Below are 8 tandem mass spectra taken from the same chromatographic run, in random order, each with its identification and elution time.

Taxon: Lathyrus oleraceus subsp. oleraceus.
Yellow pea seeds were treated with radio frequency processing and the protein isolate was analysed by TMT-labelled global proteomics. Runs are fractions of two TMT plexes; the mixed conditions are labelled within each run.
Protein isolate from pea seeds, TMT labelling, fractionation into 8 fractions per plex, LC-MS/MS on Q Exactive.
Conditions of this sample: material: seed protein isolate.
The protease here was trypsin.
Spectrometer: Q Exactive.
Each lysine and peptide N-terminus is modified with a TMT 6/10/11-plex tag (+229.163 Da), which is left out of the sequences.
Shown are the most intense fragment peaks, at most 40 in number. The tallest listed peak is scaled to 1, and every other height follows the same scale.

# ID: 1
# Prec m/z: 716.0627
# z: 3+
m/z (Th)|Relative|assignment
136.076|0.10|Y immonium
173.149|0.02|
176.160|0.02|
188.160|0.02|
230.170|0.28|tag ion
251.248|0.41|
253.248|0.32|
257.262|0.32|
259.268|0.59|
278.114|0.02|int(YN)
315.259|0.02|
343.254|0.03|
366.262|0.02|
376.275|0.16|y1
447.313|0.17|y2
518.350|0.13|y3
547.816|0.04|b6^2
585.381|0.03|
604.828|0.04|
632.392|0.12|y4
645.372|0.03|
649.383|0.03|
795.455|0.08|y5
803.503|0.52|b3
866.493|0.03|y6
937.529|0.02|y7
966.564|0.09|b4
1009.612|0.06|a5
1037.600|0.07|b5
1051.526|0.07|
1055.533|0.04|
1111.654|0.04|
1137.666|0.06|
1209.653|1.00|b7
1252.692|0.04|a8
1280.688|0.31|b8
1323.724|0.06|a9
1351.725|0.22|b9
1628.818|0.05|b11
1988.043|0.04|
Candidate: TKDYAGDAAYNAAK
Confidence: 99%
Retention time: 38.1 min

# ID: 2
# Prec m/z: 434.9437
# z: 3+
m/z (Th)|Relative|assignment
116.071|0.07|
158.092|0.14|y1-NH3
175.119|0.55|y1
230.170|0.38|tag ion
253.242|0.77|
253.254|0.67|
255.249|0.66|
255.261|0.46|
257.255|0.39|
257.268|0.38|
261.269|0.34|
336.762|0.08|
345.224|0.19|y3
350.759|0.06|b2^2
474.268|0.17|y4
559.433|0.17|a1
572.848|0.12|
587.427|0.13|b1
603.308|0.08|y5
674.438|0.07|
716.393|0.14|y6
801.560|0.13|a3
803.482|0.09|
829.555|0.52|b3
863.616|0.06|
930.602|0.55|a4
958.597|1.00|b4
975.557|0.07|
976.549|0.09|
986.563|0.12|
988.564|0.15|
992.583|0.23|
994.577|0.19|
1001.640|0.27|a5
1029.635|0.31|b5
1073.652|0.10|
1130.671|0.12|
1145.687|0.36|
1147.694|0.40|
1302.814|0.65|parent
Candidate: KLEEAVR
Confidence: 99%
Retention time: 30.0 min

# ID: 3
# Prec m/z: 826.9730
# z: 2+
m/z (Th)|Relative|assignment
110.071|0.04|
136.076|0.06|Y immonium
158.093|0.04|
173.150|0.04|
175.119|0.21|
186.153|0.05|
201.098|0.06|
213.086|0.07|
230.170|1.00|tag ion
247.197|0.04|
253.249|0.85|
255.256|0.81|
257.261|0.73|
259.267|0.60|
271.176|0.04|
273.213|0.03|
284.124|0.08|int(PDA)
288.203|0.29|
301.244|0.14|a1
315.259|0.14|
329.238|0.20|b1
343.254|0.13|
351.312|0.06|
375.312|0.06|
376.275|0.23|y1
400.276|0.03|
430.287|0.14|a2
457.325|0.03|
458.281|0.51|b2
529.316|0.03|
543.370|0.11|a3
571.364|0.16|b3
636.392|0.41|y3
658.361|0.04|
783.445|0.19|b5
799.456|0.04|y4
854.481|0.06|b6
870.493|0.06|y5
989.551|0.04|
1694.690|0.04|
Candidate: VELPDAYPYK
Confidence: 99%
Retention time: 59.5 min

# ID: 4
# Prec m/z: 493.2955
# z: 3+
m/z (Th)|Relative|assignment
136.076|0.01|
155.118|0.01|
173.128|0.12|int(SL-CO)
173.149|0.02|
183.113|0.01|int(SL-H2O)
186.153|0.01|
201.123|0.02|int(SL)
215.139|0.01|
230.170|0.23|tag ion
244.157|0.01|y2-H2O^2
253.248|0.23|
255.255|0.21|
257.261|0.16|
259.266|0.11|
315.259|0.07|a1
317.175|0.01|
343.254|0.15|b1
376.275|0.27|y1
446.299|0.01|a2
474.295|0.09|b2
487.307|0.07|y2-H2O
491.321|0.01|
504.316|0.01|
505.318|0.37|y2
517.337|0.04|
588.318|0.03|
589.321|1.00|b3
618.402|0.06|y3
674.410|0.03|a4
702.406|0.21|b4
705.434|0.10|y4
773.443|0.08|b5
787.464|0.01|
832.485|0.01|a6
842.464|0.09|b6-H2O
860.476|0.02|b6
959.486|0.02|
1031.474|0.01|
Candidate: IMDIASLEK
Confidence: 99%
Retention time: 66.9 min

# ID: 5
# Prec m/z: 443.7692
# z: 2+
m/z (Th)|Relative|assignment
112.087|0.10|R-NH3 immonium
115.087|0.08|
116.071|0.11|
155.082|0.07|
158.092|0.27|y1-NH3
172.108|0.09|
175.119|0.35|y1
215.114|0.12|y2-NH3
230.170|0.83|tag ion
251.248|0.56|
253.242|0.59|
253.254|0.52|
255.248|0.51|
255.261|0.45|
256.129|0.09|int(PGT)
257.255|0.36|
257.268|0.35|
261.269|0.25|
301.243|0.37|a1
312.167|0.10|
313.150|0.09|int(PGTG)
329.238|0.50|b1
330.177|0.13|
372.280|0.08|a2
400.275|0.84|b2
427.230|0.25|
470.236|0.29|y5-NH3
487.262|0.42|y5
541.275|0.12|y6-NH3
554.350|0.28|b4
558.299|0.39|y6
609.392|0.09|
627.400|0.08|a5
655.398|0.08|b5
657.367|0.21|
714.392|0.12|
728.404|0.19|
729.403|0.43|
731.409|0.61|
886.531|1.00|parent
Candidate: VAPGTGR
Confidence: 99%
Retention time: 14.3 min

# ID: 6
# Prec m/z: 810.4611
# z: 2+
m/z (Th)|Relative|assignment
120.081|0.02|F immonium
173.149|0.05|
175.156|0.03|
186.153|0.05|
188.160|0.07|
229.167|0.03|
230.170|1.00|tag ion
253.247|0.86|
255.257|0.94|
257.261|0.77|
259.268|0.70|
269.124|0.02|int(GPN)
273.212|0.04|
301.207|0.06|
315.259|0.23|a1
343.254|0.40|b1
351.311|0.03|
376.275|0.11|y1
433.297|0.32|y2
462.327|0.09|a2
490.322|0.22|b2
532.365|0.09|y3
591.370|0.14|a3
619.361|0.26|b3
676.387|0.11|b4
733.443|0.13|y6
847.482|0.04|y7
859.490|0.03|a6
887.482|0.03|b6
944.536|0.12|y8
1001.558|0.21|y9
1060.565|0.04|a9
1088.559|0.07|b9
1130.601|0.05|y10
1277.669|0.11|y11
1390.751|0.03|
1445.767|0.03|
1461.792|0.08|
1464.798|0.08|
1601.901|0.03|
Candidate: LFEGPNGGSVGK
Confidence: 99%
Retention time: 50.9 min

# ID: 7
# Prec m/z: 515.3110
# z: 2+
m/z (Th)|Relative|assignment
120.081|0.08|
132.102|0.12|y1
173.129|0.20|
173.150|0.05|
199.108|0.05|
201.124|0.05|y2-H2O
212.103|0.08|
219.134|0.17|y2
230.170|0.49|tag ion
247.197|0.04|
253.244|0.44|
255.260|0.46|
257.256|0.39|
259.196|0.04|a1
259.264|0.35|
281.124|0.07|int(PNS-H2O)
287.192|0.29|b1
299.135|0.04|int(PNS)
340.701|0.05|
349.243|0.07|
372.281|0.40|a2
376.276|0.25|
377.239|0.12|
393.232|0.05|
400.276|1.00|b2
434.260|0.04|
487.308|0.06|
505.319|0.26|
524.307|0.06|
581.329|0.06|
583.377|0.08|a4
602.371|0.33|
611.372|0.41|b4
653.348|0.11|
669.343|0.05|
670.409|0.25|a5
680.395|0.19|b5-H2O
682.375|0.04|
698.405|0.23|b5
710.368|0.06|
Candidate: GIPNSISI
Confidence: 99%
Retention time: 63.4 min

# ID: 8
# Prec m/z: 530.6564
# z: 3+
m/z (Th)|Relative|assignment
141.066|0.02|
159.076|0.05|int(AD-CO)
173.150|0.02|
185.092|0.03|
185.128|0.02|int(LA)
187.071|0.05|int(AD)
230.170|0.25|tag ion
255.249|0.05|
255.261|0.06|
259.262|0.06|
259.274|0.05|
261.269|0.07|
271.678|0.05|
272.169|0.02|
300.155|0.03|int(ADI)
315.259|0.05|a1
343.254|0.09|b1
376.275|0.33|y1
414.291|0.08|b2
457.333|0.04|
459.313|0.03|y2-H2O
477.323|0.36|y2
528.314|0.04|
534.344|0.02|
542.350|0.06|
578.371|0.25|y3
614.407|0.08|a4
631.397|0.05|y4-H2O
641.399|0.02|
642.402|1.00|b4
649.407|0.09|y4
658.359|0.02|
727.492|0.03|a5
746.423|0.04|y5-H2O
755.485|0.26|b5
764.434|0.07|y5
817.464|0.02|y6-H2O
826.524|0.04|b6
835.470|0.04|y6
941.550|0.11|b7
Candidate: LADILADATTK
Confidence: 99%
Retention time: 71.5 min